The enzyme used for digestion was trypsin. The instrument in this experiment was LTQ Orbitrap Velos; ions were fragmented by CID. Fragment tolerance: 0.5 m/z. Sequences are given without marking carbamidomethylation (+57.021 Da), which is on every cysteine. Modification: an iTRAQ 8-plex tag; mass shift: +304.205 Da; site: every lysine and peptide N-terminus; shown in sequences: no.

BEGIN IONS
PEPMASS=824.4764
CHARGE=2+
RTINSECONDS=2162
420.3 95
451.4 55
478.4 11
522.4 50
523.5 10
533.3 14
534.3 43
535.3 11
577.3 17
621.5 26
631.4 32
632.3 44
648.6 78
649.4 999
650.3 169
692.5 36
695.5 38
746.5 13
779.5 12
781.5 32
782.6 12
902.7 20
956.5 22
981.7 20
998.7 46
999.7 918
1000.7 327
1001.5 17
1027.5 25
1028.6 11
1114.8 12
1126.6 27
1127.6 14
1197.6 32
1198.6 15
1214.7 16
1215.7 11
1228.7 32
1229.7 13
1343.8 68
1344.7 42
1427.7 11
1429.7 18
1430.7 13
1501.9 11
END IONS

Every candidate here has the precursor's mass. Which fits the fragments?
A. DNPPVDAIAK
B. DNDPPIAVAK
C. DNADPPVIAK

Answer: B

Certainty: 99%
Interpreted peaks: b1 = 420.3 | y1 = 451.4 | y2 = 522.4 | y2 isotope = 523.5 | b2 = 534.3 | b2 isotope = 535.3 | y3 = 621.5 | b3-H2O = 631.4 | b3-NH3 = 632.3 | b3 = 649.4 | b3 isotope = 650.3 | y4 = 692.5 | y6 = 902.7 | b6 = 956.5 | y7-H2O = 981.7 | y7 = 999.7 | y7 isotope = 1000.7 | b7 = 1027.5 | b7 isotope = 1028.6 | b8 = 1126.6 | b8 isotope = 1127.6 | b9 = 1197.6 | b9 isotope = 1198.6 | y9 = 1228.7 | y9 isotope = 1229.7